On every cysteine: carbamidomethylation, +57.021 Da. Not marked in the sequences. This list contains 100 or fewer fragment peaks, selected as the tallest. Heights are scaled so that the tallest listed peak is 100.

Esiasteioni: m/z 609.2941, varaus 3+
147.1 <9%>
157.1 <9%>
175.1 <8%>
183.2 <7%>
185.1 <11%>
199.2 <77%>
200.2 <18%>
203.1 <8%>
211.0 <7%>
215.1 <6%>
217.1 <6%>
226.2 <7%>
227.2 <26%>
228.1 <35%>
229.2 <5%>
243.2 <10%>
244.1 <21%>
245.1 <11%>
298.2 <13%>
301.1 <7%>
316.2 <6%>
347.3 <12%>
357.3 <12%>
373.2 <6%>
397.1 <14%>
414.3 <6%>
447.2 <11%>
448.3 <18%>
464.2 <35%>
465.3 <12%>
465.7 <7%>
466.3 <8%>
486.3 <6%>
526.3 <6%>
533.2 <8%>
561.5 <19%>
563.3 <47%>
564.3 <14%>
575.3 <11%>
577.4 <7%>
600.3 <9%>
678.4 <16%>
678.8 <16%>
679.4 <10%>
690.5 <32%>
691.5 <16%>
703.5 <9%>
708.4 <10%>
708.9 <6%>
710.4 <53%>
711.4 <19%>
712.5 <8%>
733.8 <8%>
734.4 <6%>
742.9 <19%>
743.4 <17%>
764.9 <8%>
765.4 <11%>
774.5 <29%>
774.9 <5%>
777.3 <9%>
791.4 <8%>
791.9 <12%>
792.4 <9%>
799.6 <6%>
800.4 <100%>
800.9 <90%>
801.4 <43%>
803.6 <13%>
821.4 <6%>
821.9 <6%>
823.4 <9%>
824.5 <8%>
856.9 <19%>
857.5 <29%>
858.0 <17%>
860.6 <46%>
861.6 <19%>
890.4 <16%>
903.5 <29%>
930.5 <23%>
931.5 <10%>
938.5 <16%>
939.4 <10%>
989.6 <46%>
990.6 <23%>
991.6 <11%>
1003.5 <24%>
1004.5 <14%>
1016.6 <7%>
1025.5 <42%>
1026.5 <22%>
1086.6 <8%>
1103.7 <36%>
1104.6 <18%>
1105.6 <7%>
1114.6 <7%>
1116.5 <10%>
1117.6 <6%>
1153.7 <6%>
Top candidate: LLDESDKSDIFVCER
ID confidence: very high
Intensity explained: 37%; Cleavages seen: 12 of 14; Source protein: DNA-directed RNA polymerase subunit beta (Nmar_0347, A9A459); Protein positions: 1045-1059; Precursor neutral mass: 1824.860 Da
Ion assignments: 175.1 y1 | 464.2 y3 | 563.3 y4 | 710.4 y5 | 823.4 y6 | 938.5 y7 | 1025.5 y8 | 1153.7 y9 | 577.4 y9^2 | 678.4 y11^2 | 742.9 y12^2 | 800.4 y13^2 | 856.9 y14^2 | 227.2 b2 | 1003.5 b9 | 1116.5 b10 | 157.1 y1-H2O | 447.2 y3-NH3 | 733.8 y12-H2O^2 | 199.2 a2 | 465.3 y3 13C | 564.3 y4 13C | 711.4 y5 13C | 939.4 y7 13C | 1004.5 b9 13C | 1026.5 y8 13C | 1117.6 b10 13C

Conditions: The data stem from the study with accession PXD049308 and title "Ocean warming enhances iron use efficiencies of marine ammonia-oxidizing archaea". The sample was sourced from Nitrosopumilus maritimus SCM1. Experimental condition: strain: SCM1; material: whole cells; medium: trace metal clean medium with 1 mM ammonia. Digest: trypsin. The data come from Orbitrap Fusion. The fragment scans are low resolution (about ±0.5 m/z).